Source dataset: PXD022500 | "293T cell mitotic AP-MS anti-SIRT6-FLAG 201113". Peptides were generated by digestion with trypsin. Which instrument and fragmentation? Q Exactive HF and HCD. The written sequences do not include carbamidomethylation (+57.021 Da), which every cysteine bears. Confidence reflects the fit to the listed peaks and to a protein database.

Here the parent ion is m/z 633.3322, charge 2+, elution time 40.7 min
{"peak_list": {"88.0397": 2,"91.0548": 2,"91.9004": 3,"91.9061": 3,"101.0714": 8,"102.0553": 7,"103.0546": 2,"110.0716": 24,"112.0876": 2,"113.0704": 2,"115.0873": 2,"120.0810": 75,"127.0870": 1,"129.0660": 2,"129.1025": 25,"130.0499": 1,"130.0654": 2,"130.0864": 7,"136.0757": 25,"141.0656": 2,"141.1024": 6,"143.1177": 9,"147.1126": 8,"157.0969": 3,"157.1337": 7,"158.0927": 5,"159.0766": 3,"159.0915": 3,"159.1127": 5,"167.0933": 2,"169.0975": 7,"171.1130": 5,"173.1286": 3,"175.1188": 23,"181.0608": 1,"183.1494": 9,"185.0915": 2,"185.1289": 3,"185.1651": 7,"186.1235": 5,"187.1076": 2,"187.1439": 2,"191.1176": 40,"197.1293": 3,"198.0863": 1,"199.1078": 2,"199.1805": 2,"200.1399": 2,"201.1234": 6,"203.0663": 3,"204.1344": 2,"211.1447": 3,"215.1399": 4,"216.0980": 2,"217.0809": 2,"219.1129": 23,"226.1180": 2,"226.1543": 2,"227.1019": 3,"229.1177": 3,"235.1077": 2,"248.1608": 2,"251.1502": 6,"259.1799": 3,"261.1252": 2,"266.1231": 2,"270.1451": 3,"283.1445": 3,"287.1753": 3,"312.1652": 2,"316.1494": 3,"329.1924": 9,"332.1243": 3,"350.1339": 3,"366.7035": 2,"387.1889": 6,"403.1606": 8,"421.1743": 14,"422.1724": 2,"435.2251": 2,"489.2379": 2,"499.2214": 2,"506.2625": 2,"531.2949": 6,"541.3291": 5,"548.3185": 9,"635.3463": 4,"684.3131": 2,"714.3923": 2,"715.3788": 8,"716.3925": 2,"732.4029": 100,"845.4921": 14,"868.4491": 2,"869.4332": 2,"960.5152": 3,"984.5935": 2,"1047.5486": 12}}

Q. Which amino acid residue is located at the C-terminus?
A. Arginine, written R.

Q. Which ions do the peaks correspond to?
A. imm D = 88.0397; imm R-NH3 = 112.0876; imm F = 120.0810; imm Y = 136.0757; internal PS-CO = 157.0969; y1-NH3 = 158.0927; y1 = 175.1188; internal IP-CO = 183.1494; internal PS = 185.0915; a2 = 191.1176; internal DI-CO = 201.1234; internal SD = 203.0663; internal IP = 211.1447; b2 = 219.1129; internal DI = 229.1177; internal FS = 235.1077; internal PY = 261.1252; internal SDI = 316.1494; internal FSD-H2O = 332.1243; internal FSD = 350.1339; y6²⁺ = 366.7035; b4-H2O = 403.1606; b4 = 421.1743; y4-NH3 = 531.2949; y4 = 548.3185; y5 = 635.3463; y6-H2O = 714.3923; y6-NH3 = 715.3788; y6 = 732.4029; y7 = 845.4921; y8 = 960.5152; y9 = 1047.5486

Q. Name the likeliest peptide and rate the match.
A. AFSDIPSPYLR
Posterior probability: 0.99

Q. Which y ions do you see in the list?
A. y1, y4, y5, y6, y7, y8 and y9.